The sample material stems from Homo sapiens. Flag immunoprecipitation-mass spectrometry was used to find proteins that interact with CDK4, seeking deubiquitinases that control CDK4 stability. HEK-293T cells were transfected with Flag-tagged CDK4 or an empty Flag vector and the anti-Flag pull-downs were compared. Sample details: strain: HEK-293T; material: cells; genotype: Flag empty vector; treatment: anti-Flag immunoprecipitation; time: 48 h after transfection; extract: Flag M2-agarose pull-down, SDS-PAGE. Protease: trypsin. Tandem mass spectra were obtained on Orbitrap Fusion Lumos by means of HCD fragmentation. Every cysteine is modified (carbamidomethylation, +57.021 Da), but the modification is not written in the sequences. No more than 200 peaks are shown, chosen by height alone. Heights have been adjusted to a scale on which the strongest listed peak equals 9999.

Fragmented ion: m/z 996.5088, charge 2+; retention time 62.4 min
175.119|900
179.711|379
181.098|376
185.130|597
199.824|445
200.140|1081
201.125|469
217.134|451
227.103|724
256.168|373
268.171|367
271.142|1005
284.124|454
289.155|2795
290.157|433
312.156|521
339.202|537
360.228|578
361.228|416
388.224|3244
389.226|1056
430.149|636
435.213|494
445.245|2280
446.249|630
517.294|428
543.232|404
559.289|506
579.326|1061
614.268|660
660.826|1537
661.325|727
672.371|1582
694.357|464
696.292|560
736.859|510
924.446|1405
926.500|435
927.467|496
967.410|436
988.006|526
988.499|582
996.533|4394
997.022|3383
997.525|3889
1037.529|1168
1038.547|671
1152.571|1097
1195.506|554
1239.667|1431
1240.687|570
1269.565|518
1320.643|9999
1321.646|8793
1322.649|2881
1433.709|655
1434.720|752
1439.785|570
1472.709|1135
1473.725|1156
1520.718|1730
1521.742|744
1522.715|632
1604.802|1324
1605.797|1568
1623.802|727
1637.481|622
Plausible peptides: {"[Formyl]-LFVGNLPADITEDEFKR": "90%"}
Modified residues: formylation on the N-terminus | Formula: C90H138N22O29 | Theoretical neutral mass: 1991.0000 Da | Precursor mass error: +1.5 ppm | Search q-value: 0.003 | Taxon: Homo sapiens | Stretches of unproven order: L1-F2, P7-D9, T11-E12, E14-K16
Assigned peaks:
y11: 1320.643
y11 isotope: 1321.646
b3: 388.224
y11 2nd isotope: 1322.649
b2: 289.155
b4: 445.245
b6: 672.371
y14 isotope: 1605.797
y11²⁺: 660.826
y7: 924.446
y14: 1604.802
y8: 1037.529
y4: 579.326
b3 isotope: 389.226
b2-H2O: 271.142
y1: 175.119
y11²⁺ isotope: 661.325
b4 isotope: 446.249
a3: 360.228
b5: 559.289
y5: 694.357
int PAD: 284.124
b2 isotope: 290.157